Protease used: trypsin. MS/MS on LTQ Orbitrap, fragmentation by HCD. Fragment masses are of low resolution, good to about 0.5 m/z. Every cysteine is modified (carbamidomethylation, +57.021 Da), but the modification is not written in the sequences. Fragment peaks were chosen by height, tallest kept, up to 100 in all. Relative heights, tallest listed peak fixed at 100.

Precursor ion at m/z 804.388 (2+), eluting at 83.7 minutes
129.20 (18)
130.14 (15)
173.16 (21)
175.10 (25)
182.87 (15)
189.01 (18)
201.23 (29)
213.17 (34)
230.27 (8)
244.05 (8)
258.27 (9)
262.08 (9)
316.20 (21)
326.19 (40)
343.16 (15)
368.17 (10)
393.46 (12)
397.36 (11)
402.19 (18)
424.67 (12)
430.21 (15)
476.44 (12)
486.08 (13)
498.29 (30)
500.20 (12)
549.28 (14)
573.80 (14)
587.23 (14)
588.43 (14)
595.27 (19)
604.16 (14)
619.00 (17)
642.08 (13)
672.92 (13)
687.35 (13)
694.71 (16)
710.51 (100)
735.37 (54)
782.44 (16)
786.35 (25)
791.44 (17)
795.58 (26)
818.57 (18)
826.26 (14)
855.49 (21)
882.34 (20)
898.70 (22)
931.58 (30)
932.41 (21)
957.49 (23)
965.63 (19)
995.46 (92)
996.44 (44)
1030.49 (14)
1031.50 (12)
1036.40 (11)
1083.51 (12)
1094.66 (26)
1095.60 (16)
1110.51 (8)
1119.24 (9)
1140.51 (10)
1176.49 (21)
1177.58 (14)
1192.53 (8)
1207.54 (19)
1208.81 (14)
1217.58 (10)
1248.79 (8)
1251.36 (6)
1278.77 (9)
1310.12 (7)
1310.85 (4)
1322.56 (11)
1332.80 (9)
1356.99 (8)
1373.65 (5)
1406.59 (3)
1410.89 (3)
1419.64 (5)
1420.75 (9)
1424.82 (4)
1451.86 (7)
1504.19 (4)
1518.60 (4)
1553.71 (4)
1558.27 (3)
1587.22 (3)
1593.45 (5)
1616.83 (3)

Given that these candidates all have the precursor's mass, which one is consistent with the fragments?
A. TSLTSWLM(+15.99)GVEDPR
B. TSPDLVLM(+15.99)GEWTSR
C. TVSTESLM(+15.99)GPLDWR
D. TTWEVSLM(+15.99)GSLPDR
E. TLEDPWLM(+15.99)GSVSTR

B

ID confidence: confident
Peak annotations: 710.51 is y12++ | 995.46 is y8+ | 735.37 is y6+ | 996.44 is y8+ 13C | 498.29 is y8++ | 795.58 is parent-H2O++ | 1094.66 is y9+ | 175.10 is y1+ | 855.49 is b8-H2O+ | 882.34 is y7+ | 1207.54 is y10+ | 595.27 is b6-H2O+ | 189.01 is b2+ | 1095.60 is y9+ 13C | 549.28 is y4+ | 1322.56 is y11+ | 1217.58 is a11+ | 262.08 is y2+ | 258.27 is a3+ | 1419.64 is y12+